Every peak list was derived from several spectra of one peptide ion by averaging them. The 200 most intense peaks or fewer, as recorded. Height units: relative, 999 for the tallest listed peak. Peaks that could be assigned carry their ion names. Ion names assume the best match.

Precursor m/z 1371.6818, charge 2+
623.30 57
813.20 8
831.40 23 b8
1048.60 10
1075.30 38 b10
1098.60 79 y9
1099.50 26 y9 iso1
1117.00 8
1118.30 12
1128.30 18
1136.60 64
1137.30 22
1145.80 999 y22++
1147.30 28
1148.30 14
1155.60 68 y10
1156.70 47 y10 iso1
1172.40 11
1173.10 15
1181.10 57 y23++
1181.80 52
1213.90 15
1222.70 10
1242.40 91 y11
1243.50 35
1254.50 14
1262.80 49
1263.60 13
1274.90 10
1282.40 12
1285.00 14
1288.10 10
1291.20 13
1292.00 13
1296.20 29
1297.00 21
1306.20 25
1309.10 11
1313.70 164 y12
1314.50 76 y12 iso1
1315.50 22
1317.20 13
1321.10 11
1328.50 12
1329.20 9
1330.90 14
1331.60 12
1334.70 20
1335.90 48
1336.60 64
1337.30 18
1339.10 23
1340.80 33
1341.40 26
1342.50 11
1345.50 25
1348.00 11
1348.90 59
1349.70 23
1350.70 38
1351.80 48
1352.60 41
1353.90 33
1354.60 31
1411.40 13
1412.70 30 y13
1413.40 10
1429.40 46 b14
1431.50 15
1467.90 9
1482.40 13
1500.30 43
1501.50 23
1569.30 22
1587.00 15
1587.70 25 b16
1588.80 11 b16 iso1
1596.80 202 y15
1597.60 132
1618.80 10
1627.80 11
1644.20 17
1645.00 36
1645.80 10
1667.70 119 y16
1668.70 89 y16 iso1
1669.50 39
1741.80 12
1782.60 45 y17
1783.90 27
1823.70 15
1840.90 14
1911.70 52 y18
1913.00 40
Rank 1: FAYAPPALEDAPSVASGPPPFGLEWR (0.99)
Chemical formula: C130H184N30O36
Order taken from the database: F1-Y3, P5-L8, P12-S13, P18-R26

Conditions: Sample origin: Rattus norvegicus. The spectra were recorded with CID fragmentation. Fragment masses are of low resolution, good to about 0.5 m/z.